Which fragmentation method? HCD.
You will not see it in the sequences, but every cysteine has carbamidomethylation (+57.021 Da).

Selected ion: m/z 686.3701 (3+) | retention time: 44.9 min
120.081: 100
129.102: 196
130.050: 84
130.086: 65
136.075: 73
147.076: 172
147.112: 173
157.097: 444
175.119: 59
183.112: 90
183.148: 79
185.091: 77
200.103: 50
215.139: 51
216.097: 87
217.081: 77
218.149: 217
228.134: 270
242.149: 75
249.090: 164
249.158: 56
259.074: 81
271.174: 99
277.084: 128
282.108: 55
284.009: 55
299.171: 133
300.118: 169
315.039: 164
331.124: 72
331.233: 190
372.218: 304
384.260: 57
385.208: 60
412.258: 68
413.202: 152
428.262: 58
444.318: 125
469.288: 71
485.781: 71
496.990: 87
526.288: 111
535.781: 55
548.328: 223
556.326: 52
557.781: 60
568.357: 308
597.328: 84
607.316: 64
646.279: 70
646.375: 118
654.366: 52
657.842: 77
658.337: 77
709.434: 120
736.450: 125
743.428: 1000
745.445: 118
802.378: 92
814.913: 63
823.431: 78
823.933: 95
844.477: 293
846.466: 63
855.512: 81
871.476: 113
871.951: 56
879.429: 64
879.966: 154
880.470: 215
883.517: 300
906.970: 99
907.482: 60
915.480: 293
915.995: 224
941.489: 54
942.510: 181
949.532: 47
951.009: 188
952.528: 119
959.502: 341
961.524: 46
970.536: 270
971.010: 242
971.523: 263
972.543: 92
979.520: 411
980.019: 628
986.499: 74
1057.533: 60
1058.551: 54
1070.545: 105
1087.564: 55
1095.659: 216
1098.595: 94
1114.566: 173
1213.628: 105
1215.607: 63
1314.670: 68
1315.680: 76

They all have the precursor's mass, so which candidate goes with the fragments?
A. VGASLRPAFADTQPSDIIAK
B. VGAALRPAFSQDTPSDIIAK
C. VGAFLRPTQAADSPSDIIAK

B
Looking at matched b and y ions, we get 19 for A, 29 for B and 18 for C.

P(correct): 0.99
Explained peaks:
imm. F	120.081
a2	129.102
y1-NH3	130.086
y1	147.112
b2	157.097
PS internal	185.091
GAA internal	200.103
SQ internal	216.097
DT internal	217.081
y2	218.149
b3	228.134
y5-H2O²⁺	271.174
PSD-H2O internal	282.108
b4	299.171
PSD internal	300.118
SQD internal	331.124
y3	331.233
y7²⁺	372.218
a5	384.260
b5	412.258
PSDI internal	413.202
y4	444.318
b10²⁺	485.781
PSDII internal	526.288
b6	568.357
b12²⁺	607.316
PAFSQD internal	646.279
y6	646.375
b13²⁺	657.842
b13²⁺ isotope	658.337
b8	736.450
y7	743.428
y15-NH3²⁺	814.913
y15²⁺	823.431
y15²⁺ isotope	823.933
y8	844.477
y16²⁺	879.966
y16²⁺ isotope	880.470
b9	883.517
y17-NH3²⁺	906.970
y17²⁺	915.480
y9-H2O	941.489
y18²⁺	951.009
b10-H2O	952.528
y9	959.502
b10	970.536
y19-NH3²⁺	971.010
y19²⁺	979.520
y19²⁺ isotope	980.019
y10-NH3	1070.545
y10	1087.564
b11	1098.595
b12	1213.628
b13	1314.670
b13 isotope	1315.680